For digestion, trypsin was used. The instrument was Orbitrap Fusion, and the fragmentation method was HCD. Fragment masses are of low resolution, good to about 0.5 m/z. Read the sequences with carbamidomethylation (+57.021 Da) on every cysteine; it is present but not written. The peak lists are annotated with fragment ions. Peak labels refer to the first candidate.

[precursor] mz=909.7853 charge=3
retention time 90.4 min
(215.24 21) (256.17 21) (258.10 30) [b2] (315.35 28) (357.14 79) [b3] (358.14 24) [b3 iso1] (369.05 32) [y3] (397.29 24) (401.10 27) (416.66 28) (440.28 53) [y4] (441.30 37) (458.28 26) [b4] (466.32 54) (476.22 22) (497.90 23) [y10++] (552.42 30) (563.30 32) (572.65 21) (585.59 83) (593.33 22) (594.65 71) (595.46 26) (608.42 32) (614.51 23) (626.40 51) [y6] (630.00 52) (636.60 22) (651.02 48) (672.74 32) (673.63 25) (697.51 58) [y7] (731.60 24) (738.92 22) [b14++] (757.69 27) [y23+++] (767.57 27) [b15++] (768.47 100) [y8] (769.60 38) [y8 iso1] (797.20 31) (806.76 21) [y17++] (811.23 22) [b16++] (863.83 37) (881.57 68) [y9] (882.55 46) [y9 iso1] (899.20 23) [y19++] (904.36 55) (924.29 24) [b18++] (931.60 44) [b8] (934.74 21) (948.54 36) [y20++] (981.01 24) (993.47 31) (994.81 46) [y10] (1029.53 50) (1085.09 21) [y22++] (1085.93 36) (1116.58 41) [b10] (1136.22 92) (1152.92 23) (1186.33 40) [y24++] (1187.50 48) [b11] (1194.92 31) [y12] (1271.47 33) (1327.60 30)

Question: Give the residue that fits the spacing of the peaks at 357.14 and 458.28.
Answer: A gap of 101.14 fits threonine (T), residue mass 101.05.

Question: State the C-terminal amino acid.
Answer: The residue is arginine (R).

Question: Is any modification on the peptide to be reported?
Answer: None to report.

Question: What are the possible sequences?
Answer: CPVTTLCVGQAASMGSLLLAAGEAGHR (confidence 95%)

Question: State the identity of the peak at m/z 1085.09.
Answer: At m/z 1085.09: y22++, corresponding to the last 22 residues (LCVGQAASMGSLLLAAGEAGHR), charge 2+.

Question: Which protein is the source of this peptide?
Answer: ATP-dependent Clp protease proteolytic subunit (clpP, A9W5F5), residues 95 to 121.

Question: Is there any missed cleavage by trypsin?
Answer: None present.